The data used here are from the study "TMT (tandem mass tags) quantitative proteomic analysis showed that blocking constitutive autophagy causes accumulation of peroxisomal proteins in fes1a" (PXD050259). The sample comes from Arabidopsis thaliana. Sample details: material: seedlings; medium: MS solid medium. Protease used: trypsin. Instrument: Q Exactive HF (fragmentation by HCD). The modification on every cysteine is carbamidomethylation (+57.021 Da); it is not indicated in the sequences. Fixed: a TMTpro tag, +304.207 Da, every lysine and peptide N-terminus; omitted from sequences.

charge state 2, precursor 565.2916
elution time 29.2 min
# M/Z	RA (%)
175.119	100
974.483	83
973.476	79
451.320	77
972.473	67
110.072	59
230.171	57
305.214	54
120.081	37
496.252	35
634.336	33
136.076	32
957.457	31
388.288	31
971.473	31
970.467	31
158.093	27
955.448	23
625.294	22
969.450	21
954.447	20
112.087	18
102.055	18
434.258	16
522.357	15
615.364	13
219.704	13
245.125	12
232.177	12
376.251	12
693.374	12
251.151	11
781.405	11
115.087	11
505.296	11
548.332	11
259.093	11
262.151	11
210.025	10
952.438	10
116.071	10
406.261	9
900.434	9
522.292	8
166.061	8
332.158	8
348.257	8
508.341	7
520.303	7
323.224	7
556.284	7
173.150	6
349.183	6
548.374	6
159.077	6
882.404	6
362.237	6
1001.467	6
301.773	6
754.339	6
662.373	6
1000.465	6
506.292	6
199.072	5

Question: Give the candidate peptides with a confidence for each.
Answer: AEEFSSR
Estimated probability: 99%

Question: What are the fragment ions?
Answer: 102.06 imm. E, 112.09 imm. R-NH3, 120.08 imm. F, 158.09 y1-NH3, 175.12 y1, 245.13 y2-NH3, 262.15 y2, 305.21 cleaved tag, 332.16 y3-NH3, 348.26 a1, 349.18 y3, 376.25 b1, 496.25 y4, 505.30 b2, 556.28 precursor-H2O 2+, 625.29 y5, 634.34 b3, 754.34 y6, 781.41 b4

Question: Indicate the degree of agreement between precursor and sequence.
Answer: The m/z should be 565.2941 in theory, so the error is -4.4 ppm.

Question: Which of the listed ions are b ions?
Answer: b1, b2, b3 and b4.

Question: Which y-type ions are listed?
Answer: y1, y2, y3, y4, y5 and y6.